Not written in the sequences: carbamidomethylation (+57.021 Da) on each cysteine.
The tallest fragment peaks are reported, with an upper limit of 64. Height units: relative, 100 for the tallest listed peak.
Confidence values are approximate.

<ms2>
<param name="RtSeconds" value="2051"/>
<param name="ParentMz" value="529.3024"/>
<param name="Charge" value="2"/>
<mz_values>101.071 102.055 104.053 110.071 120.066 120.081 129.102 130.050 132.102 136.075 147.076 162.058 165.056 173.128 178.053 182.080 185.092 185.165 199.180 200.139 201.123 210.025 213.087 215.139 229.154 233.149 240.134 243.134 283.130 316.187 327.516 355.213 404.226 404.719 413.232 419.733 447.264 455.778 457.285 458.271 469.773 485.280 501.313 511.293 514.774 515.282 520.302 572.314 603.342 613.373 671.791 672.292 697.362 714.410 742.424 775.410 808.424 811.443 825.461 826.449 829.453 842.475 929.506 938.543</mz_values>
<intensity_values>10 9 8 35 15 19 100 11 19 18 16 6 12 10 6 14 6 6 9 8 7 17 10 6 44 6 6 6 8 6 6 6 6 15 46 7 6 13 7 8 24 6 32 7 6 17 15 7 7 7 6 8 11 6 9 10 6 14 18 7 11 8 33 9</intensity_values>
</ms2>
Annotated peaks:
120.066,y1 +T
233.149,y2 +L
714.410,y6
842.475,y7 +Q
929.506,y8 +S
613.373,b5
825.461,b7 +PD
413.232,b7 2+
938.543,b8 +L
469.773,b8 2+
102.055,y1-H2O
215.139,y2-H2O
808.424,b7-NH3
404.226,b7-H2O 2+
404.719,b7-NH3 2+
520.302,prec-H2O 2+
485.280,int. SQRL
101.071,imm. Q
Candidate: KSQRLPDLT [0.99]
PTMs: none
Chemical formula: C45H80N14O15
Theoretical neutral mass: 1056.5928 Da
Mass error: -2.4 ppm
Matched intensity: 29%
Bond coverage: 6 of 8
Protein match: Medium-chain acyl-CoA ligase ACSF2, mitochondrial (ACSF2, Q96CM8)
Position in protein: 206-214
Taxon: Homo sapiens
Neutral mass: 1056.590 Da
Specificity: one end was not made by the enzyme

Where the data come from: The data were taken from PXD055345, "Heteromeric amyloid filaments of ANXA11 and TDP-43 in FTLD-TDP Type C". The biological material was derived from Homo sapiens. Enzyme: chymotrypsin. For these measurements the instrument was Q Exactive Plus and fragmentation was done by HCD.